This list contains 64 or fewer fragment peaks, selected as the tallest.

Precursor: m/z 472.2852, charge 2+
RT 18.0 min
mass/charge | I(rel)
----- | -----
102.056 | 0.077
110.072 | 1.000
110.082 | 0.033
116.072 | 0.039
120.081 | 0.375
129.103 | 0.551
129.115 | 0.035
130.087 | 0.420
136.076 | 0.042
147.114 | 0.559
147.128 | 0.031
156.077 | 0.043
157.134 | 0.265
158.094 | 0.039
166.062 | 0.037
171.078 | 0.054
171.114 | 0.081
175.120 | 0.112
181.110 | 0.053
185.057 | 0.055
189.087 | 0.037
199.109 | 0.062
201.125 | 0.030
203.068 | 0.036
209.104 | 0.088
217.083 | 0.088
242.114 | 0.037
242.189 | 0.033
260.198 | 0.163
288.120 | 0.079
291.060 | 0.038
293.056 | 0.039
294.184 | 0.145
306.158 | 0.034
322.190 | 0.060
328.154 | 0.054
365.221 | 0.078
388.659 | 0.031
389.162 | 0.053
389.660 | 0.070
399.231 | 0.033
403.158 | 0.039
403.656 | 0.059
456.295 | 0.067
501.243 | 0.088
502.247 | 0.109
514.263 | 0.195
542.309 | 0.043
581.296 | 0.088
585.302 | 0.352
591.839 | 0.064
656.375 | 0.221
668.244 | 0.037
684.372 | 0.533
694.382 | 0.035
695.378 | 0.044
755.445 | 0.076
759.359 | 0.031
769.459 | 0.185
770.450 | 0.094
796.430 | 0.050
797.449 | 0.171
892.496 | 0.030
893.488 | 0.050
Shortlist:
1. RLEDAVLK 99%
Theoretical neutral mass: 942.5498 Da | Mass error: +6.4 ppm | Intensity explained: 45% | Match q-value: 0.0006 | Source protein: Mitochondrial inner membrane m-AAA protease component YTA12 (YTA12, P40341) | Protein's organism: Saccharomyces cerevisiae | Observed mass: 942.556 Da
Peak identities:
  147.11 y_1+
  129.10 y_1-H2O+
  684.37 b_6+
  130.09 y_1-NH3+
  585.30 b_5+
  656.38 a_6+
  514.26 b_4+
  769.46 a_7+
  797.45 b_7+
  260.20 y_2+
  102.06 E immonium
  129.12 a_1+
  242.19 y_2-H2O+

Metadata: Sample from Saccharomyces cerevisiae. Sample details: material: mitochondria; genotype: fmp40 deletion; method: Orbitrap Exploris 480, DDA positive mode. Digestion protease: trypsin. Fragmentation | HCD.